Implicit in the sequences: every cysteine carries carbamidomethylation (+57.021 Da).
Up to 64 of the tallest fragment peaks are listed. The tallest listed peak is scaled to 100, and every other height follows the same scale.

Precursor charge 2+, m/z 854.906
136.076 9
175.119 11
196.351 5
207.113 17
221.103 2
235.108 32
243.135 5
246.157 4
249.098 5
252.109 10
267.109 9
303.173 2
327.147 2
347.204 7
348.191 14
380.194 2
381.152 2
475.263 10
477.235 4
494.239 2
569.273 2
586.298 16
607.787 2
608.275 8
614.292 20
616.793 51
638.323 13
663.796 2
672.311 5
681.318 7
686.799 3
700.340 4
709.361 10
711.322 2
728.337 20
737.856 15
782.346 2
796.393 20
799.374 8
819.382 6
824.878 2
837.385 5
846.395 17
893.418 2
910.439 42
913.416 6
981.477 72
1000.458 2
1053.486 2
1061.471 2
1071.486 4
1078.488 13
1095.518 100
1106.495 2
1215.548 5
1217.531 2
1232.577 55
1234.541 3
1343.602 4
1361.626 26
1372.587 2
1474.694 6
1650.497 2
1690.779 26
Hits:
  AYLEHNANSAYQTAR (very strong)
Mods: none
Formula: C73H109N23O25
Theoretical neutral mass: 1707.7965 Da
Share of listed intensity explained: 92%
Bond coverage: 14 of 14
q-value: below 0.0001
Source protein: Glycoside hydrolase family 76 protein (SMACR_00173, A0A8S8ZCU4)
Stretches of unproven order: none
Annotated peaks:
m/z 175.12: y1
m/z 246.16: y2
m/z 347.20: y3
m/z 475.26: y4
m/z 638.32: y5
m/z 709.36: y6
m/z 796.39: y7
m/z 910.44: y8
m/z 981.48: y9
m/z 1095.52: y10
m/z 1232.58: y11
m/z 616.79: y11++
m/z 1361.63: y12
m/z 681.32: y12++
m/z 1474.69: y13
m/z 737.86: y13++
m/z 819.38: y14++
m/z 235.11: b2
m/z 348.19: b3
m/z 477.24: b4
m/z 614.29: b5
m/z 728.34: b6
m/z 799.37: b7
m/z 913.42: b8
m/z 1000.46: b9
m/z 1071.49: b10
m/z 1234.54: b11
m/z 893.42: y8-NH3
m/z 1078.49: y10-NH3
m/z 1215.55: y11-NH3
m/z 607.79: y11-H2O++
m/z 608.28: y11-NH3++
m/z 1343.60: y12-H2O
m/z 672.31: y12-H2O++
m/z 782.35: b7-NH3
m/z 1217.53: b11-NH3
m/z 207.11: a2
m/z 586.30: a5
m/z 700.34: a6
m/z 846.40: precursor-NH3++
m/z 243.14: LE internal
m/z 249.10: EH-H2O internal
m/z 252.11: HN internal
m/z 267.11: EH internal
m/z 380.19: LEH internal
m/z 381.15: EHN internal
m/z 494.24: LEHN internal
m/z 136.08: imm(Y)

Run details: Organism of origin: Sordaria macrospora. Recorded for this sample: strain: R19027 (wild type); genotype: wild type; genome: PRJNA391581; material: mycelium; time: 7 days; medium: BMM liquid medium; method: trypsin digestion, pH 8. The proteins underwent trypsin digestion.